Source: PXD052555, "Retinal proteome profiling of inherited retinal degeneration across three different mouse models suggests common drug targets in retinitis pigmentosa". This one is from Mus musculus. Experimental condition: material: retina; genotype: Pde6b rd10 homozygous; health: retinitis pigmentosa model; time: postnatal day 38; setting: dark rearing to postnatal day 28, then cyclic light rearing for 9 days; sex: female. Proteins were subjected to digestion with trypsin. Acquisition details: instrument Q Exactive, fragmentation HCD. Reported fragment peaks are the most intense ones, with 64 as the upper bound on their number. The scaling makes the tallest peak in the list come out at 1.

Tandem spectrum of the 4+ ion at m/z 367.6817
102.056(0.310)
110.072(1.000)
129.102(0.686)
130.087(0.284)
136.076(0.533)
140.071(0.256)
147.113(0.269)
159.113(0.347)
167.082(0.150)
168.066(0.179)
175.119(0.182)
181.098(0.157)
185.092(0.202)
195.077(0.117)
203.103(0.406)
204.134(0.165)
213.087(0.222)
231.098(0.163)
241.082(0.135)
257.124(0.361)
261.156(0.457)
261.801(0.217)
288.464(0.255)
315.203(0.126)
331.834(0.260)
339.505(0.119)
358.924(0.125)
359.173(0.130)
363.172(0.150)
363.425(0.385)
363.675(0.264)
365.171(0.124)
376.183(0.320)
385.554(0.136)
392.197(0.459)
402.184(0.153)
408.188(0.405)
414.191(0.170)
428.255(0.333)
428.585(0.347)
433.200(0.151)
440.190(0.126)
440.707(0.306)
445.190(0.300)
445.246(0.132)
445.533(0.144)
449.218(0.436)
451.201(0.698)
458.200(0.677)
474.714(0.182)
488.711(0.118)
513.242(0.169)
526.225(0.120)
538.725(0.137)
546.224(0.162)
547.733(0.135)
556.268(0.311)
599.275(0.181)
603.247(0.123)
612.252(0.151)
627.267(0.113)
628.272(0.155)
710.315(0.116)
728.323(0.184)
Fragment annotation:
- imm(H), 110.072
- b4, 458.200
- y6^2, 392.197
- y7^2, 449.218
- parent-NH3^4, 363.425
- a1, 102.056
- y7-NH3^2, 440.707
- parent-NH3^4 13C, 363.675
- y6^3, 261.801
- y1, 175.119
- y3^2, 181.098
- b4-H2O, 440.190
ID: ERGDINHERGER (prob. 90%)
Mods: none
Precursor error: +0.2 ppm
Matched intensity: 28%
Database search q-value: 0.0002
Protein's organism: Mus musculus
Measured neutral mass: 1466.698 Da